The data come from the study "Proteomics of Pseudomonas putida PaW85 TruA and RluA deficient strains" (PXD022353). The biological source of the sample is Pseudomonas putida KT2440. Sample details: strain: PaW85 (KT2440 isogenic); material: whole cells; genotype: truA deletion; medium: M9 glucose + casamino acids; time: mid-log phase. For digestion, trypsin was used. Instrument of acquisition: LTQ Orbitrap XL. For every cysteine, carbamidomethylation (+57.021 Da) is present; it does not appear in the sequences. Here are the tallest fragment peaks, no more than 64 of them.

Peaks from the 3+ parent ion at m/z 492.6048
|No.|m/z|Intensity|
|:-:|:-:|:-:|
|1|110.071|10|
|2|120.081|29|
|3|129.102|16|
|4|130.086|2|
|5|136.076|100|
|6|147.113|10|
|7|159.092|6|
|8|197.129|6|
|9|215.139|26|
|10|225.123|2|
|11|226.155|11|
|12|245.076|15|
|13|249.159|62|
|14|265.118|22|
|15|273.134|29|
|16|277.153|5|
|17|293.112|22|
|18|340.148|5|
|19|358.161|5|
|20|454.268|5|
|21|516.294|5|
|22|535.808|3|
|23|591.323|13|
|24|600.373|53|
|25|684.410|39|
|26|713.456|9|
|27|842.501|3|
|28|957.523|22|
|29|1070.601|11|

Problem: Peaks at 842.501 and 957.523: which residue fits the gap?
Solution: The separation is 115.022, consistent with aspartate (D) at residue mass 115.027.

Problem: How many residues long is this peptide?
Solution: 12 amino acid residues.

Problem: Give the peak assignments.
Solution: y1 at 147.113; y5 at 600.373; y6 at 713.456; y7 at 842.501; y8 at 957.523; y9 at 1070.601; y9++ at 535.808; b2 at 277.153; y1-H2O at 129.102; y1-NH3 at 130.086; y10-H2O++ at 591.323; a2 at 249.159; int(PK) at 226.155; int(DE) at 245.076; int(YE-CO) at 265.118; int(YE) at 293.112; int(ELD-H2O) at 340.148; int(ELD) at 358.161; int(PKLD) at 454.268; imm Y at 136.076

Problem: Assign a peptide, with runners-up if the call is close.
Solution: LYELDELPKLDK
Conf.: high, 99%